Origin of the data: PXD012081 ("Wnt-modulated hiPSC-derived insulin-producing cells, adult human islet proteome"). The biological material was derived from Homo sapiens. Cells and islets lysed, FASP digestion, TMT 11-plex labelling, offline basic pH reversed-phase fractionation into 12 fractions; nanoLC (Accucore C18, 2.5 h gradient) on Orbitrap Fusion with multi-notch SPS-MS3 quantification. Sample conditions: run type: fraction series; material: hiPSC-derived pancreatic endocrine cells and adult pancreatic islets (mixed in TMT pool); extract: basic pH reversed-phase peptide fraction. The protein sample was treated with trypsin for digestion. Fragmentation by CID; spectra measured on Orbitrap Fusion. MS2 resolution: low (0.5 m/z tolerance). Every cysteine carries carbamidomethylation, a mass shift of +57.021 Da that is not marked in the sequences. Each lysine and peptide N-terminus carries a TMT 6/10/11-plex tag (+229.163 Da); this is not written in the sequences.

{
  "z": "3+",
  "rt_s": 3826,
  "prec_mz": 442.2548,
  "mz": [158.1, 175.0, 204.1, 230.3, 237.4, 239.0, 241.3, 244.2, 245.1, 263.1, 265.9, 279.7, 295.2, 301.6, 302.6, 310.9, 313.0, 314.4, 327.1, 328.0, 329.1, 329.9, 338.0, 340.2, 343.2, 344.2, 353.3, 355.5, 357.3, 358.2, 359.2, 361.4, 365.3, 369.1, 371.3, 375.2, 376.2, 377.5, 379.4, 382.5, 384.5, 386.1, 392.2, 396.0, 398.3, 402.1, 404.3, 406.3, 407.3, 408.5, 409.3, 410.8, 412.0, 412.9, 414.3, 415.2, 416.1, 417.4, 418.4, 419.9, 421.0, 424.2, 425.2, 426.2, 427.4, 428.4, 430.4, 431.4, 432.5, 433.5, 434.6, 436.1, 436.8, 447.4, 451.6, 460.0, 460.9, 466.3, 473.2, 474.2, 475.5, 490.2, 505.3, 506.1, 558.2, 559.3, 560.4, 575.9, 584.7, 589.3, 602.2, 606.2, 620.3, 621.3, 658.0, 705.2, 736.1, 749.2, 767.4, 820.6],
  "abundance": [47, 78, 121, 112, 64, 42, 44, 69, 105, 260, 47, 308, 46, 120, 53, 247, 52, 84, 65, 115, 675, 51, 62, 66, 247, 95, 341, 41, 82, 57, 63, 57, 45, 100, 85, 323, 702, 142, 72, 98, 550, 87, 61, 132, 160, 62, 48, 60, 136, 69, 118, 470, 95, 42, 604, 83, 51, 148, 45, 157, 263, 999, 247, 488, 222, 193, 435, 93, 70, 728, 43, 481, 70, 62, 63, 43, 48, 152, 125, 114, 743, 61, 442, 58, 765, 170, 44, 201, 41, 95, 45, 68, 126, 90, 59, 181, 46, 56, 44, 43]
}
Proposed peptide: SLQFDEK
Match confidence: 98%
Modifications: only the fixed ones | Molecular formula: C54[13C]8H99N11[15N]2O18 | Theoretical neutral mass: 1323.7440 Da | Backbone bonds with an ion: 5 of 6 | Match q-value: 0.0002 | Organism: Homo sapiens | Precursor neutral mass: 1323.743 Da | Order not shown by the fragments: S1-L2
Fragment ions: 376.2 (y1 +K); 505.3 (y2 +E); 620.3 (y3 +D); 767.4 (y4 +F); 384.5 (y4 2+); 430.4 (b2 +SL); 558.2 (b3 +Q); 705.2 (b4 +F); 353.3 (b4 2+); 410.8 (b5 2+ +D); 475.5 (b6 2+ +E); 466.3 (b6-H2O 2+); 436.1 (precursor-H2O 3+); 431.4 (b2 13C); 506.1 (y2 13C); 559.3 (b3 13C)